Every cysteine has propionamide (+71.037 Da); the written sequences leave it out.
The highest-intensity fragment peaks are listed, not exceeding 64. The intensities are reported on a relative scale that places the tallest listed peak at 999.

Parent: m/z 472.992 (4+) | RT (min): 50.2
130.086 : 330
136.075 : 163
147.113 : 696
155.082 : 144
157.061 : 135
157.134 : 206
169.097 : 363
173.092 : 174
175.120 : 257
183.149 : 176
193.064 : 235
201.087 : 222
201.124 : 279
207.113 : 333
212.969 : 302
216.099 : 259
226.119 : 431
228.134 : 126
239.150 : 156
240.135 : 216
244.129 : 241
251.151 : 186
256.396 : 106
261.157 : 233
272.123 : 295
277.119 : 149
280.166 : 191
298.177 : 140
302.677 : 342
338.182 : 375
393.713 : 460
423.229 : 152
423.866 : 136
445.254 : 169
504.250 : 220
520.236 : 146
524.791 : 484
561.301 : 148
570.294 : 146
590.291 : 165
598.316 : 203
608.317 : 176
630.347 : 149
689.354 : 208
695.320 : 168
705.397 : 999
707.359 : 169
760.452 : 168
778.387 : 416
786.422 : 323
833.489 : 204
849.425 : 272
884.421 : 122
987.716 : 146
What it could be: {"DKFESSFSQKPSLFNK": "99%"}
Mods: none | Monoisotopic mass: 1887.9367 Da | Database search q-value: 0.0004 | Protein: Ubiquitin-like modifier-activating enzyme 6 (UBA6, A4FV03) | Protein positions: 643-658 | Species: Bos taurus
Annotation: y1-NH3 130.09 | y1 147.11 | b2-H2O 226.12 | b2 244.13 | y2 261.16 | PSL-H2O internal 280.17 | PSL internal 298.18 | b4 520.24 | y9 2+ 524.79 | y10 2+ 598.32 | y6 705.40 | y7 833.49

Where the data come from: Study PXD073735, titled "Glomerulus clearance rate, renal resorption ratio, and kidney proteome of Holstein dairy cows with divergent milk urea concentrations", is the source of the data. Taxon: Bos taurus. The sample: strain: German Holstein; material: kidney cortex and medulla; medium: total mixed ration, 15% crude protein. Cleavage enzyme: trypsin. Instrument of acquisition: Q Exactive HF.